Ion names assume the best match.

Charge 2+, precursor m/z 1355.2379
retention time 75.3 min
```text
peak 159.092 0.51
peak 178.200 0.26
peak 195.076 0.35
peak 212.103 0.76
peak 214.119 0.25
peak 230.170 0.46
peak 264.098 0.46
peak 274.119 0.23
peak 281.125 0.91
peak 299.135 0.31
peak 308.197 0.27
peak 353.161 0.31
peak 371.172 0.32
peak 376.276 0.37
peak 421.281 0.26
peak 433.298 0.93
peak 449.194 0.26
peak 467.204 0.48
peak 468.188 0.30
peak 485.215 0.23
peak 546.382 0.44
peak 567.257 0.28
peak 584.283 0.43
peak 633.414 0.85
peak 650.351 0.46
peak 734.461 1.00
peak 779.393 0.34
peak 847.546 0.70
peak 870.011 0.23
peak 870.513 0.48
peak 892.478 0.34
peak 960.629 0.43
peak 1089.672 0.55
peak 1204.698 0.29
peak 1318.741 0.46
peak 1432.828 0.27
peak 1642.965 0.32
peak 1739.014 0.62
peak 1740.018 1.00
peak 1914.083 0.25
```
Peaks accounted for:
ion	m/z
y1	376.28
y2	433.30
y3	546.38
y4	633.41
y5	734.46
y6	847.55
y7	960.63
y8	1089.67
y9	1204.70
y10	1318.74
y14	1739.01
y14(2+)	870.01
b2	212.10
b3	299.14
b4	485.22
b5	584.28
b2-NH3	195.08
b3-H2O	281.13
b4-H2O	467.20
b4-NH3	468.19
b5-NH3	567.26
VN internal	214.12
SW internal	274.12
PPL internal	308.20
PSW-H2O internal	353.16
PSW internal	371.17
PPLL internal	421.28
PPLLND internal	650.35
imm W	159.09
tag ion	230.17
y14 isotope	1740.02
Rank 1: NPSWVNVSSPPLLNDELLTSLGK(+229.16)
Match probability: 0.99
Alternative assignments: n/a
PTMs: a TMT 6/10/11-plex tag on K23
Elemental formula: C119[13C]4H198N29[15N]O38
Error: +0.9 ppm
Protein match: Aldo-keto reductase family 1 member D1 (Akr1d1, Q8VCX1)
Measured neutral mass: 2708.461 Da

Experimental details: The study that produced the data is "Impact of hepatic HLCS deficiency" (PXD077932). The sample was obtained from Mus musculus. Sample details: run type: fraction series; material: liver; genotype: Hlcs floxed; time: 24 h fasted; tmt mix: eGFP-injected control and iCre-injected Hlcs liver knockout; fraction: 6. Proteins were cut into peptides with trypsin. The spectra come from Orbitrap Fusion Lumos, and fragmentation was by HCD.